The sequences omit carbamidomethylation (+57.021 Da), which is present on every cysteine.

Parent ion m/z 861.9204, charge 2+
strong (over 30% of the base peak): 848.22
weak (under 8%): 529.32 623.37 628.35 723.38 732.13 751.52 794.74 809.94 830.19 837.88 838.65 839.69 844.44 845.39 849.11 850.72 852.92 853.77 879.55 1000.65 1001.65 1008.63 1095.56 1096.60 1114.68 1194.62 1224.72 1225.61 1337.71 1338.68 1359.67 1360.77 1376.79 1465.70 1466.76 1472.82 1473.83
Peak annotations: no ion series assigned
Top hit: unidentified
Observed mass: 1721.826 Da

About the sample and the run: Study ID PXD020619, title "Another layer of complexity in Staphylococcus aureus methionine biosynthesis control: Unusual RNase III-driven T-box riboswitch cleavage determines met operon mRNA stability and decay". In terms of species, the sample is from Staphylococcus aureus subsp. aureus str. Newman. The sample: strain: Newman; material: cells; medium: chemically defined medium without methionine; treatment: methionine addition after methionine deprivation; dose: 10 mM methionine; time: 60 min after methionine addition; method: Orbitrap Elite, label-free. The protein sample was treated with trypsin for digestion. Which fragmentation method? CID. Low-resolution MS/MS; allow 0.5 m/z on fragment masses.